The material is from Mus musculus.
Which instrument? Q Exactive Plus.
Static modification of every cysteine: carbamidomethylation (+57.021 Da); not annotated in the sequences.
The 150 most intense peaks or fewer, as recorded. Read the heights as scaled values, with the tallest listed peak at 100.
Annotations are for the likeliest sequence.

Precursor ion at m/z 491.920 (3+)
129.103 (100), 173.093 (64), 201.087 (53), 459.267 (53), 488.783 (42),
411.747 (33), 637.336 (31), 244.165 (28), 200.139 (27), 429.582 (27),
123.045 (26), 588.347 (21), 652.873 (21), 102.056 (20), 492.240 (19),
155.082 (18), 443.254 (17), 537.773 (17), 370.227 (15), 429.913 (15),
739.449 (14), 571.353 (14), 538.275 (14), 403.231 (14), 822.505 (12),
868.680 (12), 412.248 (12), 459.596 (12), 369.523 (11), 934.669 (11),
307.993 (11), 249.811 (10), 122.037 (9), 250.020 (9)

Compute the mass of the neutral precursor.
1472.738 Da. Working: subtract the proton mass 1.00728 from the m/z, then multiply by 3.

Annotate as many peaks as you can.
- y2 +PK, 244.165
- y4 +AQ, 443.254
- y5 +K, 571.353
- y7 +PA, 739.449
- y7(2+), 370.227
- y10(2+) +PGT[Phospho], 537.773
- y12(2+) +AK, 637.336
- b2 +AE, 201.087
- y1-H2O, 129.103
- y8-H3PO4(2+), 411.747
- y10-H3PO4(2+), 488.783
- y12-H3PO4(2+), 588.347
- y13-H3PO4(2+), 652.873
- a2, 173.093
- p-H3PO4(3+), 459.267
- PG internal, 155.082
- AK internal, 200.139
- immonium E, 102.056
- y8-H3PO4(2+) iso1, 412.248
- p-H3PO4(3+) iso1, 459.596
- y10(2+) iso1, 538.275

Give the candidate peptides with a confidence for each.
- AEAKPGT[Phospho]PAKAQPK 99%